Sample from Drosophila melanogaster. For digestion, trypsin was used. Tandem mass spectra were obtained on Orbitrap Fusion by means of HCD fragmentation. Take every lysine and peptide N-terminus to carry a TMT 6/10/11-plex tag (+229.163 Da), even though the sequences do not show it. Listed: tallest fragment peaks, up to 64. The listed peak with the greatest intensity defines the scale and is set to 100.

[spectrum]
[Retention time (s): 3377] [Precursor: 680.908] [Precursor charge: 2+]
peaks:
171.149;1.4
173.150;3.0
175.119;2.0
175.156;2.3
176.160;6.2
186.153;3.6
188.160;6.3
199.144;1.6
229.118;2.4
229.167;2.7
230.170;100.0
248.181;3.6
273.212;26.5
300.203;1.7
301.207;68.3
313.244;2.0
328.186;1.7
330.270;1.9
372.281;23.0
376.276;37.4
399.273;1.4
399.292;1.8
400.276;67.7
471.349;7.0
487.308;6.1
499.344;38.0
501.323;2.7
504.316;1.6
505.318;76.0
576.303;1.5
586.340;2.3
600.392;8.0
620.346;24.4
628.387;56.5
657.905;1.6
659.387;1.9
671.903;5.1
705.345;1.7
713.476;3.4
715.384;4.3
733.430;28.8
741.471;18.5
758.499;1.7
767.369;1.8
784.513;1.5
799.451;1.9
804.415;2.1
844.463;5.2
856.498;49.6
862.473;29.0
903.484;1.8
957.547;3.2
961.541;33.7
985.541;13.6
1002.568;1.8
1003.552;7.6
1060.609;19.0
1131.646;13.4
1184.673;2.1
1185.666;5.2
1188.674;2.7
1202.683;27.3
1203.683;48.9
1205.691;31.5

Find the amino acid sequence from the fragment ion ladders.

The precursor sits at m/z 680.908 with charge 2+, so the neutral mass is 1359.801 Da.

y fragments, read from the C-terminus, starting with one water and one proton (19.018):
y1 376.276: +357.258 = K(+229.16)
y2 505.318: +129.042 = E
y3 620.346: +115.028 = D
y4 733.430: +113.084 = L/I
y5 862.473: +129.043 = E
y6 961.541: +99.068 = V
y7 1060.609: +99.068 = V
Between the last y ion and the whole peptide (MH+): 300.20 = A with the terminal +229.16

b series from the N-terminal end, starting value H+ (1.007):
b1 301.207: +300.200 = A with the terminal +229.16
b2 400.276: +99.069 = V
b3 499.344: +99.068 = V
b4 628.387: +129.043 = E
b5 741.471: +113.084 = L/I
b6 856.498: +115.027 = D
b7 985.541: +129.043 = E
Final b -> MH+ less water: 357.26 = K(+229.16)

The spectrum matches AVVELDEK, whose calculated mass is 1359.802 Da. The masses do not tell L from I, so that choice is not read from the ladders.

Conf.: high, 99%
Fragment matches:
376.28,y1 +K
505.32,y2 +E
620.35,y3 +D
733.43,y4 +L
862.47,y5 +E
961.54,y6 +V
1060.61,y7 +V
301.21,b1 +A
400.28,b2 +V
499.34,b3 +V
628.39,b4 +E
741.47,b5 +L
856.50,b6 +D
985.54,b7 +E
487.31,y2-H2O
844.46,y5-H2O
273.21,a1
372.28,a2
471.35,a3
600.39,a4
713.48,a5
957.55,a7
671.90,precursor-H2O(2+)
171.15,int(VV-CO)
199.14,int(VV)
229.12,int(VE)
328.19,int(VVE)
230.17,intact tag